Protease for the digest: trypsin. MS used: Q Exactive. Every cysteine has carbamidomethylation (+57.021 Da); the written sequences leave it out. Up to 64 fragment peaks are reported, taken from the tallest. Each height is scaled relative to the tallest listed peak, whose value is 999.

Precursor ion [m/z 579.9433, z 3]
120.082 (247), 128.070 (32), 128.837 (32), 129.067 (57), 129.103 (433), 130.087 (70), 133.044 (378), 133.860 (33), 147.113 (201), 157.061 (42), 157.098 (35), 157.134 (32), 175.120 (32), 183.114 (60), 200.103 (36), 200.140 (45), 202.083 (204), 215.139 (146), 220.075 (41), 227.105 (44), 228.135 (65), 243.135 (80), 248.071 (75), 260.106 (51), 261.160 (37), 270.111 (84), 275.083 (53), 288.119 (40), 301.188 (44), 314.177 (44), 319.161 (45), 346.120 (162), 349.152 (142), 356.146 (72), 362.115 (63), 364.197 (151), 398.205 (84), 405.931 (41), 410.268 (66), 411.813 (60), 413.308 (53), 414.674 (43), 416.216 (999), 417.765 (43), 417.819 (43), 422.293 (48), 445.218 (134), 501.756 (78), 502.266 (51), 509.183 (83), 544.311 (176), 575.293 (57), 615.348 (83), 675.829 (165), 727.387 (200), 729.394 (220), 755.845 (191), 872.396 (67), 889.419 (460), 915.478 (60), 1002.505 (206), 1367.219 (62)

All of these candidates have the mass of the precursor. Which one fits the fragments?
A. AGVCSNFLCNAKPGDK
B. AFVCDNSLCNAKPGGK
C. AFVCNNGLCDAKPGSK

Option A, AGVCSNFLCNAKPGDK. Count the b and y ions that match: 15 for A, 3 for B and 1 for C.

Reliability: 0.99
Interpreted peaks: 120.082 = imm F, 129.067 = b2, 129.103 = y1-H2O, 130.087 = y1-NH3, 133.044 = imm C(cam), 147.113 = y1, 157.098 = internal GV, 200.140 = a3, 202.083 = internal SN, 220.075 = internal CS-CO, 228.135 = b3, 248.071 = internal CS, 260.106 = internal VC, 261.160 = internal FL, 270.111 = internal PGD, 275.083 = internal CN, 319.161 = y3, 346.120 = internal CNA, 349.152 = internal SNF, 362.115 = internal CSN, 398.205 = y4-H2O, 416.216 = y4, 445.218 = y8^2, 501.756 = y9^2, 509.183 = internal CSNF, 544.311 = y5, 575.293 = y10^2, 615.348 = y6, 675.829 = y12^2, 729.394 = y7, 755.845 = y13^2, 872.396 = y8-NH3, 889.419 = y8, 1002.505 = y9